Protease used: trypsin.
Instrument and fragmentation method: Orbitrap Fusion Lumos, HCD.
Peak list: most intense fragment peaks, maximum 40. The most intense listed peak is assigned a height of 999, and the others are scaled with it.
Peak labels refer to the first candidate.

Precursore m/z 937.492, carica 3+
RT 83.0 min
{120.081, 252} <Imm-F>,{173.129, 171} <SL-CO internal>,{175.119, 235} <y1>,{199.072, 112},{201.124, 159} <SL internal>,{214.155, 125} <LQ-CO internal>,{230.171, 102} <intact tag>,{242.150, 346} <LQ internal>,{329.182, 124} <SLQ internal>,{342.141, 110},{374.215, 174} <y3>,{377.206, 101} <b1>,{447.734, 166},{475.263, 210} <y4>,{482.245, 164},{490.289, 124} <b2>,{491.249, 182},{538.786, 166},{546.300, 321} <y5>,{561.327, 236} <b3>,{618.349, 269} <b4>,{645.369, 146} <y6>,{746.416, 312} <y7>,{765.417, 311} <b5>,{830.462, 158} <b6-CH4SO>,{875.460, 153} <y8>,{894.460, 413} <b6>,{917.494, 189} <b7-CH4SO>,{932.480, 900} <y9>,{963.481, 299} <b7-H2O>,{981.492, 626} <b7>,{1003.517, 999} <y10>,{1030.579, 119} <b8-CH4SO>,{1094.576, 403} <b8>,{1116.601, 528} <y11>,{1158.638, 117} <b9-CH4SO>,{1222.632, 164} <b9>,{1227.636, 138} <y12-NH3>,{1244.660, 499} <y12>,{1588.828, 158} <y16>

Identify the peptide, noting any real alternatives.
[TMT6plex]-M[Oxidation]IAGFESLQSGSIQLAGETVATAQR
Certainty: 99%

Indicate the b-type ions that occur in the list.
b1, b2, b3, b4, b5, b6, b7, b8 and b9.

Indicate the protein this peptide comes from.
ABC-type quaternary amine transporter (Synpcc7942_1406, Q31ND3), residues 53 to 77 (not unique: other genes encoding it, 1).

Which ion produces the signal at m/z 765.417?
The ion observed at m/z 765.417 is b5. It represents the first 5 residues (MIAGF), charge 1+.

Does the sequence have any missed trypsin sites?
There are none.